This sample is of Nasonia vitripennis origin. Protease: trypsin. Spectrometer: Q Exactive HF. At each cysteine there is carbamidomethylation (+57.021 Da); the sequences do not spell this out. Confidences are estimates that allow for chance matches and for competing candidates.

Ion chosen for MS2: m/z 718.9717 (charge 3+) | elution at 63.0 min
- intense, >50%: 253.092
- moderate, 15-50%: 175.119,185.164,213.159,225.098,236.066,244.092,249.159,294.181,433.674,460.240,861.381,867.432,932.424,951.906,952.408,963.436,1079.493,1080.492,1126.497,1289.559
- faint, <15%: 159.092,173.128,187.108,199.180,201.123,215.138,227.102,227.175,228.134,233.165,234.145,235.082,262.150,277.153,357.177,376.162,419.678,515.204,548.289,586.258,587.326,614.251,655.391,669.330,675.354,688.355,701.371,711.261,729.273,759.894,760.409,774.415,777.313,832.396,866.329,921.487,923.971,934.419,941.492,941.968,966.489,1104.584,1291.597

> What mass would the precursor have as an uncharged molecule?
2153.893 Da, where the mass equals 3 times (m/z − 1.00728).

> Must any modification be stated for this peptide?
None to report.

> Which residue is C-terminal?
K, that is, lysine.

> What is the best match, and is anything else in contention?
DHPESYHYYMYNNFFK (almost certain, 99%)

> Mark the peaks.
y2 +FK: 294.18
y5 +NNF: 669.33
y6 +Y: 832.40
y7 +M: 963.44
y8 +Y: 1126.50
y9 +Y: 1289.56
y14++: 951.91
b2 +DH: 253.09
b6: 729.27
b7 +H: 866.33
b7++: 433.67
b8++ +Y: 515.20
y2-NH3: 277.15
b2-H2O: 235.08
b6-H2O: 711.26
a2: 225.10
int NNF: 376.16
int PESYH: 614.25
int PESYHY: 777.31
y14++ isotope: 952.41